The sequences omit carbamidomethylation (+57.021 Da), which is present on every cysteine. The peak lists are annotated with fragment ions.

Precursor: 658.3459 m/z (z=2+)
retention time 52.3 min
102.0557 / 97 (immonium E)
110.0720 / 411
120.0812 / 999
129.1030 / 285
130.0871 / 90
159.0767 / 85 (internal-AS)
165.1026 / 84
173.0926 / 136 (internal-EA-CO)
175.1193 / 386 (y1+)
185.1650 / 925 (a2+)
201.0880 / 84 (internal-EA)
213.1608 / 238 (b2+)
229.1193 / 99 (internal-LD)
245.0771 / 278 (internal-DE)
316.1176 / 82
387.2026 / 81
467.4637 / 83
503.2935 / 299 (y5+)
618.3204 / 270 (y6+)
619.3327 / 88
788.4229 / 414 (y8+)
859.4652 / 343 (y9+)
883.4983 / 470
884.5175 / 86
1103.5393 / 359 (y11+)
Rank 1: VLDEAGIDASAVR
Estimated confidence: 0.99
PTMs: none
Calculated monoisotopic mass: 1314.6779 Da
Mass error: -0.5 ppm
Measured neutral mass: 1314.677 Da
Stretches of unproven order: V1-L2, D3-E4, G6-I7, A9-V12

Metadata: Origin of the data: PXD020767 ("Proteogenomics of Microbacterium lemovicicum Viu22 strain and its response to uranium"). Origin (species): Microbacterium sp. LEw-1055. Sample details: strain: Viu22. Proteolysis was carried out with trypsin. The experiment used Q Exactive HF as its mass spectrometer.